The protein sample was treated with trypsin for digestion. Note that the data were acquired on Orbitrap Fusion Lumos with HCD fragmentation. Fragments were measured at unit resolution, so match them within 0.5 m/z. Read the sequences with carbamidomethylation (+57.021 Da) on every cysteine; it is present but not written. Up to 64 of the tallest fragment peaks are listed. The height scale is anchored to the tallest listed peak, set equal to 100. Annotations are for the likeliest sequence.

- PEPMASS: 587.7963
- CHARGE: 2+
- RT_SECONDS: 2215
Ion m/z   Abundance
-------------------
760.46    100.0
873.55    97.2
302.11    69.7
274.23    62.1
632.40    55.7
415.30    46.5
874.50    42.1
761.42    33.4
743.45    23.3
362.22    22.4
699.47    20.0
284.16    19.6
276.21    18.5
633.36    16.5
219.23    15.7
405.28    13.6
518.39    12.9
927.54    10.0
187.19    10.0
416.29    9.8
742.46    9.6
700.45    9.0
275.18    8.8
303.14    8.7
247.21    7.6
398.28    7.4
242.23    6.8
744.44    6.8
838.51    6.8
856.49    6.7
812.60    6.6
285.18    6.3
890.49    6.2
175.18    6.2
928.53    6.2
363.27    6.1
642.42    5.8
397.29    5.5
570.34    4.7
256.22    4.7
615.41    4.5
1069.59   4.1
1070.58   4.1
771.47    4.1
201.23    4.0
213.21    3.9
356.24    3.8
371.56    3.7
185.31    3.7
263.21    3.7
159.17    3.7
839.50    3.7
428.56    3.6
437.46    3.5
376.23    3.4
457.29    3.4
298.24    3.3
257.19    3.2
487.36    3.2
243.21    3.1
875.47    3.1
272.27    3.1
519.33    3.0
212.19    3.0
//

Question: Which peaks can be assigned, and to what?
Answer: y1 +R (175.18), y2 +T (276.21), y3 +E (405.28), y4 +L (518.39), y5 +N (632.40), y6 +Q (760.46), y7 +L (873.55), y7++ (437.46), b2 +DW (302.11), b3 +L (415.30), y5-NH3 (615.41), y6-NH3 (743.45), y7-NH3 (856.49), b2-H2O (284.16), b3-H2O (397.29), a2 (274.23), y6-H2O or a6 (742.46), imm W (159.17), b3 iso1 (416.29), y4 iso1 (519.33), y5 iso1 (633.36), y6-NH3 iso1 (744.44), y6 iso1 (761.42), y7 iso1 (874.50)

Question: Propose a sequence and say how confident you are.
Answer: DWLQNLETR - confident

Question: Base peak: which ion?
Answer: m/z 760.46 is identified as y6, representing the last 6 residues (QNLETR), charge 1+.

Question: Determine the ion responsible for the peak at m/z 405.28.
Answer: m/z 405.28 is due to y3, that is, the last 3 residues (ETR), charge 1+.